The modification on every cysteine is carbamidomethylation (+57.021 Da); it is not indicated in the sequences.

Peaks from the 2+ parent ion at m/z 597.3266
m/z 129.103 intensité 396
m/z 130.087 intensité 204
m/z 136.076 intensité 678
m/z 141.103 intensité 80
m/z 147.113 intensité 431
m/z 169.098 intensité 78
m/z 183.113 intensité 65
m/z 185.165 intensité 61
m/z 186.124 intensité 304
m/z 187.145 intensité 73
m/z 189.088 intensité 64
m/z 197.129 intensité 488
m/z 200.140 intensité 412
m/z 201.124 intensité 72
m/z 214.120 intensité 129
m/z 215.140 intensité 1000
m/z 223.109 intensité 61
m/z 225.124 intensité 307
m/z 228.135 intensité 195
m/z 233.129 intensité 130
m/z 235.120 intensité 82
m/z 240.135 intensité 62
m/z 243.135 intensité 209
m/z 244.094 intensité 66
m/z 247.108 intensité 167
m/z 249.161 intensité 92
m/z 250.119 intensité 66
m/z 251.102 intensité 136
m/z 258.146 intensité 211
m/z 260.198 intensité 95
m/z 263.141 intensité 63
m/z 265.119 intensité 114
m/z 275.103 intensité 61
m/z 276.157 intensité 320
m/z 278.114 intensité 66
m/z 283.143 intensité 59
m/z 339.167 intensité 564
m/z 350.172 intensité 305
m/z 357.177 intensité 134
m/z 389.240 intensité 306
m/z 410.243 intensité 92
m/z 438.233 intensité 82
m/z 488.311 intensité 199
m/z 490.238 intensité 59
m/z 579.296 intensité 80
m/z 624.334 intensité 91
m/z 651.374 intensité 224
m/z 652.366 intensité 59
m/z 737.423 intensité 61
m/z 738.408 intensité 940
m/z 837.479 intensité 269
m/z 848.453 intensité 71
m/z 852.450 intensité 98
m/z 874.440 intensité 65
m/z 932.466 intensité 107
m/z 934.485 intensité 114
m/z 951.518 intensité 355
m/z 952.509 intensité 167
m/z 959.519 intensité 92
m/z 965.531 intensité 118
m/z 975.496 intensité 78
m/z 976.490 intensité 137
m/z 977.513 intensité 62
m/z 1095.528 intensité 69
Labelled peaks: [(147.113, "y1 +K"), (276.157, "y2 +E"), (389.240, "y3 +I"), (488.311, "y4 +V"), (651.374, "y5 +Y"), (738.408, "y6 +S"), (837.479, "y7 +V"), (951.518, "y8 +N"), (243.135, "b2 +EL"), (357.177, "b3 +N"), (129.103, "y1-H2O"), (130.087, "y1-NH3"), (258.146, "y2-H2O"), (934.485, "y8-NH3"), (225.124, "b2-H2O"), (339.167, "b3-H2O"), (438.233, "b4-H2O"), (215.140, "a2"), (186.124, "NV-CO internal"), (200.140, "LN-CO internal"), (214.120, "NV internal"), (223.109, "SY-CO internal"), (228.135, "LN internal"), (251.102, "SY internal"), (263.141, "YV internal"), (350.172, "VSY internal"), (136.076, "imm Y")]
Likeliest peptide: ELNVSYVIEK (confidence 0.99)
Chemical formula: C54H88N12O18; Calculated monoisotopic mass: 1192.6340 Da; Mass error: +3.9 ppm; Share of listed intensity explained: 71%; Observed mass: 1192.639 Da

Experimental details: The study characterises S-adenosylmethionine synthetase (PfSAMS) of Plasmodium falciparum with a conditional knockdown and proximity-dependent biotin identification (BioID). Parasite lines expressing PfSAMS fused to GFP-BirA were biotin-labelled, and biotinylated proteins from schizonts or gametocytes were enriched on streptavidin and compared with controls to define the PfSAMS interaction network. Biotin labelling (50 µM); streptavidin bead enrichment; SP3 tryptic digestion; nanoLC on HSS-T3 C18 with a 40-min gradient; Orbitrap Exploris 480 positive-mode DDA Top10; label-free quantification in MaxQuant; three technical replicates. The peptides come from proteins digested with trypsin. Spectra were acquired by HCD fragmentation.